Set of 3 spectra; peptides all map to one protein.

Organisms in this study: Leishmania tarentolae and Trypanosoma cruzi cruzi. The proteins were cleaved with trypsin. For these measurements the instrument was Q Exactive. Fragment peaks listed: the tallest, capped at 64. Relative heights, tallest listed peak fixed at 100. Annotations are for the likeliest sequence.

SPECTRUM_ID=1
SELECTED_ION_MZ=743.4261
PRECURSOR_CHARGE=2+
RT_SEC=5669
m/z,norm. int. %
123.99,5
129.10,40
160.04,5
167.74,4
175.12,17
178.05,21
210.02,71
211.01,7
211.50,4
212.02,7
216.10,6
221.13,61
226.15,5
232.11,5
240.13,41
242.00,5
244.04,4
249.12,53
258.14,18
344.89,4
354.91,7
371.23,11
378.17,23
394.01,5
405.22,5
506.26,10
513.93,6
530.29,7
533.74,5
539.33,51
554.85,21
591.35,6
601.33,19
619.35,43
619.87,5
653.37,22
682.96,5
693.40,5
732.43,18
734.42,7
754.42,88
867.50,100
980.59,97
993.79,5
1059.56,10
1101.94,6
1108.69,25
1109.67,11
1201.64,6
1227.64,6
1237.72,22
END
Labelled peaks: y1 +R = 175.12; y5 = 539.33; y6 +N = 653.37; y7 +T = 754.42; y8 +I = 867.50; y9 +L = 980.59; y10 +K = 1108.69; y10++ = 554.85; y11 +E = 1237.72; b2 +TF = 249.12; b3 +E = 378.17; b4 +K = 506.26; b5 +L = 619.35; b6 +I = 732.43; b5-H2O = 601.33; a2 = 221.13; a5 = 591.35; precursor-H2O++ = 734.42; internal-TN = 216.10; internal-EK-H2O = 240.13; internal-EK = 258.14; internal-EKL = 371.23; internal-FEK = 405.22
Possible sequences:
  TFEKLITNPGPLR (0.99)

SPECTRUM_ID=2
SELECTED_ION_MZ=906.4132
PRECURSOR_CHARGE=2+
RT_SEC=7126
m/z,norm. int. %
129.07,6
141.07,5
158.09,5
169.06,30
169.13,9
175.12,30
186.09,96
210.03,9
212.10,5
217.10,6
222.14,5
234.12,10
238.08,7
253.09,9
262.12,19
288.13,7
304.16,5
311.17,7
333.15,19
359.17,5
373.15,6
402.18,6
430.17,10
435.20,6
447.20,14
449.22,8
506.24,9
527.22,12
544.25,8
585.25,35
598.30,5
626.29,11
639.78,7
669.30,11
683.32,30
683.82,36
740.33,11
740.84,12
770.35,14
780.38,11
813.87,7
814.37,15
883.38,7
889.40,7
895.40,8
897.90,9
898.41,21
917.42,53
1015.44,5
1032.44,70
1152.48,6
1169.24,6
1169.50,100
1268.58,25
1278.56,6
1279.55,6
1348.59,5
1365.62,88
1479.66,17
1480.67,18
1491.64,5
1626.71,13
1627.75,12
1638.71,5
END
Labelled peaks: y1 +R = 175.12; y2 +E = 304.16; y4 +AM = 506.24; y5 +Y = 669.30; y6 +T = 770.35; y7 +F = 917.42; y8 +D = 1032.44; y9 +H = 1169.50; y9++ = 585.25; y10 +V = 1268.58; y11 +P = 1365.62; y11++ = 683.32; y12 +N = 1479.66; y12++ = 740.33; y13++ +F = 813.87; b2 +GQ = 186.09; b3 +F = 333.15; b4 +N = 447.20; b5 +P = 544.25; b7 +VH = 780.38; b8 +D = 895.40; y9-NH3 = 1152.48; y11-NH3 = 1348.59; b2-NH3 = 169.06; b4-NH3 = 430.17; b5-NH3 = 527.22; b6-NH3 = 626.29; b13-NH3 = 1491.64; a2 = 158.09; precursor-NH3++ = 897.90; internal-NP = 212.10; internal-FN-CO = 234.12; internal-HD = 253.09; internal-FN = 262.12; internal-NPV = 311.17; internal-FNP = 359.17; y11++ iso1 = 683.82; y12++ iso1 = 740.84; y12 iso1 = 1480.67
Possible sequences:
  GQFNPVHDFTYAMER (0.99)

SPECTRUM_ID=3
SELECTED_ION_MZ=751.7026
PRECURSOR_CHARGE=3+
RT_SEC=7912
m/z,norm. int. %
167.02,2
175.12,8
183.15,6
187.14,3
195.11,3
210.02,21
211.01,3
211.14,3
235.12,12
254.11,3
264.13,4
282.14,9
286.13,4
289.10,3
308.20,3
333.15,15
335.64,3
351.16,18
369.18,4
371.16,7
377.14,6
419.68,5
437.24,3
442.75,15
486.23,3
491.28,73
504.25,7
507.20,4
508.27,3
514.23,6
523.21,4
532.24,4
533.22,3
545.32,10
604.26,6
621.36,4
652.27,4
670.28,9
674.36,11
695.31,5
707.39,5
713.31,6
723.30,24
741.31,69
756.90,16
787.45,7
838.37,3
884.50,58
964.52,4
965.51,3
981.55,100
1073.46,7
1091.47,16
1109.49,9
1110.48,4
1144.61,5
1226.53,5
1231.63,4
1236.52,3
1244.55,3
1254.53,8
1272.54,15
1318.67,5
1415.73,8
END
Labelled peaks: y1 +R = 175.12; y4 +ALW = 545.32; y5 +E = 674.36; y6 +I = 787.45; y7 +P = 884.50; y7++ = 442.75; y8 +P = 981.55; y8++ = 491.28; y9 +Y = 1144.61; y11 +SS = 1318.67; y12 +P = 1415.73; y13++ +P = 756.90; b2 +HP = 235.12; b4 +C(cam)Q = 523.21; b5 +F = 670.28; b5++ = 335.64; b6 +A = 741.31; b6++ = 371.16; b7 +P = 838.37; b7++ = 419.68; b10 +PSS = 1109.49; b11 +Y = 1272.54; y8-NH3 = 964.52; b3-H2O = 377.14; b5-H2O = 652.27; b6-H2O = 723.30; b10-H2O = 1091.47; b11-H2O = 1254.53; a6 = 713.31; a11 = 1244.55; internal-PI-CO = 183.15; internal-PP = 195.11; internal-PI = 211.14; internal-PPS-H2O = 264.13; internal-PPS = 282.14; internal-C(cam)Q = 289.10; internal-PPI = 308.20; internal-PPSS = 369.18; internal-PPIE = 437.24; internal-C(cam)QFA = 507.20; internal-PPIEA = 508.27; internal-PPSSY = 532.24; internal-PC(cam)QF = 533.22; internal-PC(cam)QFA = 604.26; internal-PPIEAL = 621.36
Possible sequences:
  HPC(cam)QFAPPSSYPPIEALWR (0.99)

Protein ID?
Mitochondrial SSU ribosomal protein (ECC02_002768, A0A7J6YC73, Trypanosoma cruzi).

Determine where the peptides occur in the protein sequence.
GQFNPVHDFTYAMER (43-57), TFEKLITNPGPLR (66-78), HPCQFAPPSSYPPIEALWR (360-378).

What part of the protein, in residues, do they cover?
7%, that is 47 of 714 residues.